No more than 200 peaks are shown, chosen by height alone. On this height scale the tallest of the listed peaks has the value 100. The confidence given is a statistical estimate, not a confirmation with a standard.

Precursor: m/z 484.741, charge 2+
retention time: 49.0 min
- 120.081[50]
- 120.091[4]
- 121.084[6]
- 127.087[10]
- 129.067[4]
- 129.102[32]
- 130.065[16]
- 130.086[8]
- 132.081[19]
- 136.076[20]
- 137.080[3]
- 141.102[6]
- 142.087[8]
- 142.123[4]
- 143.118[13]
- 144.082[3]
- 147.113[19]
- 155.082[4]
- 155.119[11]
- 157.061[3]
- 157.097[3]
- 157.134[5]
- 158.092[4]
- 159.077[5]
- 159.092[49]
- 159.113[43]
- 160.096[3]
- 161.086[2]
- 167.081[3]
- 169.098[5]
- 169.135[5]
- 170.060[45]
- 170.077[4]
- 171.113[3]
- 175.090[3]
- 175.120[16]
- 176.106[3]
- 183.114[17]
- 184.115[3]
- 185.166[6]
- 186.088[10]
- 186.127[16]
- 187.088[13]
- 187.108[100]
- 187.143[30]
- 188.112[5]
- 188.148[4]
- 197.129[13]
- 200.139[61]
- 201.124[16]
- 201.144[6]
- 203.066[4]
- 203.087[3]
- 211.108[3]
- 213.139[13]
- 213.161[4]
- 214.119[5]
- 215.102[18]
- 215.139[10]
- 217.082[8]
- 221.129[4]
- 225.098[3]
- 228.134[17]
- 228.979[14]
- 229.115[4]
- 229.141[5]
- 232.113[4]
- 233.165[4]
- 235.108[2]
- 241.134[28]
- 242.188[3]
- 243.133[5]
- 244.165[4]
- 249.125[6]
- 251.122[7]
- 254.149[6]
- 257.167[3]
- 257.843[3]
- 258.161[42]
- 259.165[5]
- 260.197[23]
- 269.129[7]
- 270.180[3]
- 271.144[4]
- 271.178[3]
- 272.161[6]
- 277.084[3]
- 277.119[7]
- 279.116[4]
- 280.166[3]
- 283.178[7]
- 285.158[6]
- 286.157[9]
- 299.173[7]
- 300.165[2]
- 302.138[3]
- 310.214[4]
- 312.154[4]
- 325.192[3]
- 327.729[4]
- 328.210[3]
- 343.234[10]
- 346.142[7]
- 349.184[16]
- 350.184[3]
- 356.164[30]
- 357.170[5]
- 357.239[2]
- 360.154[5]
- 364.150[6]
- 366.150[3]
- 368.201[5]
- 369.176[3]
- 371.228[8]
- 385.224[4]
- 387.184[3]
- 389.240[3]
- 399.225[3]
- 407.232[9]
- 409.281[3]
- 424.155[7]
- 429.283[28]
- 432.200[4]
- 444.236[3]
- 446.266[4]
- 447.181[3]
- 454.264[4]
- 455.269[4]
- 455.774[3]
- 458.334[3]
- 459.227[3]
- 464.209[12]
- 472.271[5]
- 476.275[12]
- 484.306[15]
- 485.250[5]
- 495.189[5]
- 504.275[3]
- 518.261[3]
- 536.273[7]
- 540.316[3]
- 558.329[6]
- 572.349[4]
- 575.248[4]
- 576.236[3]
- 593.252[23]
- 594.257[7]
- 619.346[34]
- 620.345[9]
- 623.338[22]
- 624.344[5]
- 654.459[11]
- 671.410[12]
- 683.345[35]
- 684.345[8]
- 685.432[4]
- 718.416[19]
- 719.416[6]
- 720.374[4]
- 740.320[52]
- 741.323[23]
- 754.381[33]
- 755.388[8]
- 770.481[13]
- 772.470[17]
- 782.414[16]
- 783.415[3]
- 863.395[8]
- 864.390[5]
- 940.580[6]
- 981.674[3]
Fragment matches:
- imm F, 120.081
- imm F 13C, 121.084
- y1-18, 129.102
- y1-17, 130.086
- y1, 147.113
- a2, 187.108
- a2 13C, 188.112
- b2, 215.102
- y2-18, 242.188
- y2, 260.197
- b3, 346.142
- int(FSE), 364.150
- int(MFS), 366.150
- y6-17^2, 369.176
- y3-18, 371.228
- y3, 389.240
- y4, 476.275
- int(MFSE), 495.189
- y5, 623.338
- y5 13C, 624.344
- y6, 754.381
- y6 13C, 755.388
Possible identities:
1) DVMFSELK [secure]
Mods: none
Calculated monoisotopic mass: 967.4685 Da
Explained intensity: 21%
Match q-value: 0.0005
Residues the ladder does not order: D1-V2

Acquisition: Conditions of this sample: organism: Metallosphaera javensis; material: whole cells; treatment: none (host monoculture). The peptides come from proteins digested with trypsin. Setup: Orbitrap Exploris 480, HCD.